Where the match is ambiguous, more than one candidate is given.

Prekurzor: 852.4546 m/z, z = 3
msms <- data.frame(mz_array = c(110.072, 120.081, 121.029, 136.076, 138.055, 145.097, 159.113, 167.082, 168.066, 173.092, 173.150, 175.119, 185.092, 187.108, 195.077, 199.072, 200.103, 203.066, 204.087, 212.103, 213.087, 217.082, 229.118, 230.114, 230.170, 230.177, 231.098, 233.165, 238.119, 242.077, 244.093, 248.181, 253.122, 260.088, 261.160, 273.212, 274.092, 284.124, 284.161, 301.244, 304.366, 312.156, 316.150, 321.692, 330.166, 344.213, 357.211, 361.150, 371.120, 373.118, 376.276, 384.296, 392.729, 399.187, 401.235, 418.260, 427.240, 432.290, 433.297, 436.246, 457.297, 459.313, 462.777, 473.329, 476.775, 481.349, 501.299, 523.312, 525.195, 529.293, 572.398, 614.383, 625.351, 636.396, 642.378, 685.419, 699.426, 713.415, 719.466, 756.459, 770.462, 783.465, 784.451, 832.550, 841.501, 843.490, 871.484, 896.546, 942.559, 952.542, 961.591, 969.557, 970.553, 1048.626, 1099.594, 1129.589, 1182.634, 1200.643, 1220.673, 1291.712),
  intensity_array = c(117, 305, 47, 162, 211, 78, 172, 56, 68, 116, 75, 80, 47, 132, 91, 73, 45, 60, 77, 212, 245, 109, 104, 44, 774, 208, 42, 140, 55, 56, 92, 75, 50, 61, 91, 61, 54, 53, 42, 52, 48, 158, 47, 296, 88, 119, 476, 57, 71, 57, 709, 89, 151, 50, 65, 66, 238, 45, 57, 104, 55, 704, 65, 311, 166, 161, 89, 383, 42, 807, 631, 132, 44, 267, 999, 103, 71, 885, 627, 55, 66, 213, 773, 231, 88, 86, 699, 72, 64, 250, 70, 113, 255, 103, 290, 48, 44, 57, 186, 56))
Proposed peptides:
1. (tmt)-NGQLAASVETAGDSELFLM(ox)K(tmt) [0.99]
Modified residues: a TMT 6/10/11-plex tag on the N-terminus, oxidation on M19 and a TMT 6/10/11-plex tag on K20; Formula: C105[13C]8H185N25[15N]2O37S; Calculated monoisotopic mass: 2554.3354 Da; Mass error: +2.5 ppm; Bond coverage: 15 of 19; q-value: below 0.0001; Protein: Fascin (FSCN1, Q16658); Protein positions: 360-379; Protein's organism: Homo sapiens; Measured neutral mass: 2554.342 Da
Fragment annotation: y1 +K(tmt) 376.276, y2 +M(ox) 523.312, y3 +L 636.396, y4 +F 783.465, y5 +L 896.546, b1 +(tmt)-N 344.213, b2 +G 401.235, b3 +Q 529.293, b4 +L 642.378, b5 +A 713.415, b6 +A 784.451, b7 +S 871.484, b8 +V 970.553, b9 +E 1099.594, b10 +T 1200.643, y2-CH4SO 459.313, y3-CH4SO 572.398, y4-CH4SO 719.466, y5-CH4SO 832.550, y6-CH4SO 961.591, y7-CH4SO 1048.626, y9-CH4SO 1220.673, y10-CH4SO 1291.712, b4-NH3 625.351, b8-H2O 952.542, b10-H2O 1182.634, a3 501.299, a4 614.383, a5 685.419, a6 756.459, a7 843.490, a8 942.559, int(TA-CO) 145.097, int(SV-CO) 159.113, int(TA) 173.092, int(SV) 187.108, int(SE-H2O) 199.072, int(DS) 203.066, int(AAS-H2O) 212.103, int(ET-H2O) 213.087, int(SE) 217.082, int(VE) 229.118, int(AAS) 230.114, int(ET) 231.098, int(LF-CO) 233.165, int(GDS-H2O) 242.077, int(AGD) 244.093, int(GDS) 260.088, int(LF) 261.160, int(VET-H2O) 312.156, int(SVE) 316.150, int(VET) 330.166, imm. F 120.081, cleaved tag 230.170

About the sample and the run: The biological source of the sample is Homo sapiens. Conditions of this sample: run type: fraction series; material: cells; fraction: 4. Peptides were generated by digestion with trypsin. Peptides were fragmented with HCD and the spectra were recorded on Q Exactive HF.